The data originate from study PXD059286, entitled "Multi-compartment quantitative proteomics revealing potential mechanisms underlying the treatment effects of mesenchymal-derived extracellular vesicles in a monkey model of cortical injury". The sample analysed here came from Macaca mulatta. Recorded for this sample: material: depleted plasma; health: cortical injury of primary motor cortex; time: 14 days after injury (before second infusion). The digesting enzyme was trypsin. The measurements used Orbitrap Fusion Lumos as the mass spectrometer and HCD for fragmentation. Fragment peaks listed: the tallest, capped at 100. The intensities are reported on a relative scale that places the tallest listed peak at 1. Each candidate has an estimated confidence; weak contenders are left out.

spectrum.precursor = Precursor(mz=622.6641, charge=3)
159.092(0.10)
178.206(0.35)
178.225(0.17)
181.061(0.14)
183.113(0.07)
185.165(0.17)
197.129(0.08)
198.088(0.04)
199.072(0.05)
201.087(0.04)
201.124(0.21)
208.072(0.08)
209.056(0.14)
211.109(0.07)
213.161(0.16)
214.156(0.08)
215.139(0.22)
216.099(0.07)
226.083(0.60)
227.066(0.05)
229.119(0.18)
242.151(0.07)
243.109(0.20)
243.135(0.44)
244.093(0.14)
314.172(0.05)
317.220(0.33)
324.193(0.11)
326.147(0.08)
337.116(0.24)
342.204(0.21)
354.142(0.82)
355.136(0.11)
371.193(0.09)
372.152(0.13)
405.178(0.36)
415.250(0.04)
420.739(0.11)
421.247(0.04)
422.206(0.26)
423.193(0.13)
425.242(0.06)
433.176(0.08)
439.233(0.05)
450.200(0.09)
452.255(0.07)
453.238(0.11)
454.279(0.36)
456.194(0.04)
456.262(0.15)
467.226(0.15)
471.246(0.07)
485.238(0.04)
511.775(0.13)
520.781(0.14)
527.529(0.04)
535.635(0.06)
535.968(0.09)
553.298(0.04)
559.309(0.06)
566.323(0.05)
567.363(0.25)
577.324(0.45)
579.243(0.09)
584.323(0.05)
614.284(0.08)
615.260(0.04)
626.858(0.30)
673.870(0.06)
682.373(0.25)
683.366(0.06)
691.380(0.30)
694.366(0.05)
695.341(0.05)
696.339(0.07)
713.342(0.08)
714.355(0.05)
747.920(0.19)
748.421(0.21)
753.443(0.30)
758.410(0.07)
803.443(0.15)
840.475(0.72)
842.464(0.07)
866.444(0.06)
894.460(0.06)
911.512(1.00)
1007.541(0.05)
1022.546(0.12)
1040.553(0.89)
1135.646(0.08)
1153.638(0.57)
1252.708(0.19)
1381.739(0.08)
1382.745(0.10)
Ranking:
1. ENQLEVLEASWLHGLK 99%
PTMs: none; Elemental formula: C84H132N22O26; Calculated mass: 1864.9683 Da; Mass error: +1.2 ppm; Share of listed intensity explained: 73%; Bond coverage: 12 of 15; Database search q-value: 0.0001; Neutral mass: 1864.970 Da
Matched peaks: {"immonium W": 159.092, "internal VL-CO": 185.165, "internal EA": 201.087, "internal EV-CO": 201.124, "internal EV-H2O": 211.109, "internal VL": 213.161, "internal QL-CO": 214.156, "internal LE-CO": 215.139, "a2": 216.099, "b2-H2O": 226.083, "b2-NH3": 227.066, "internal EV": 229.119, "internal QL": 242.151, "internal NQ": 243.109, "internal LE": 243.135, "b2": 244.093, "internal LEA": 314.172, "y3": 317.220, "internal LEV-H2O": 324.193, "internal LEV": 342.204, "b3-H2O": 354.142, "internal QLE": 371.193, "b3": 372.152, "y7++": 420.739, "y4": 454.279, "y8++": 456.262, "b4-H2O": 467.226, "internal EVLE": 471.246, "b4": 485.238, "y9-H2O++": 511.775, "y9++": 520.781, "y5": 567.363, "y10++": 577.324, "b5": 614.284, "y11++": 626.858, "y12-H2O++": 682.373, "y12++": 691.380, "b6-H2O": 695.341, "b6": 713.342, "y13++": 747.920, "y13++ 13C": 748.421, "y6": 753.443, "y14-NH3++": 803.443, "y7": 840.475, "y8": 911.512, "y9-H2O": 1022.546, "y9": 1040.553, "y10": 1153.638, "y11": 1252.708}